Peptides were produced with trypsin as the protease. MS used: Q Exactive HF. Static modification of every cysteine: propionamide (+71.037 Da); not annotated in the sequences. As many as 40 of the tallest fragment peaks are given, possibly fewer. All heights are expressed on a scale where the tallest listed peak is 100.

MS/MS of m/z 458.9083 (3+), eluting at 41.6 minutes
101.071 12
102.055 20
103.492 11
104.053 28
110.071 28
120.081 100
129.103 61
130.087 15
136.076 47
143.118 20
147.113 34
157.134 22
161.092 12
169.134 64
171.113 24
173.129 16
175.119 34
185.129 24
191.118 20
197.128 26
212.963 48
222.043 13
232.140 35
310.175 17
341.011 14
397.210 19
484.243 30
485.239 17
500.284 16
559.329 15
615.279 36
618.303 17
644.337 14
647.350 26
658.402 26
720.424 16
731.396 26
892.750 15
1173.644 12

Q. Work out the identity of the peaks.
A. immonium M = 104.053 | immonium F = 120.081 | y1-H2O = 129.103 | y1-NH3 = 130.087 | immonium Y = 136.076 | y1 = 147.113 | y2 = 310.175 | y3 = 397.210 | y4 = 484.243 | b5 = 500.284 | y5 = 615.279 | b6 = 647.350

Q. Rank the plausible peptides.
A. KVNTGFLMSSYK
P(correct): 99%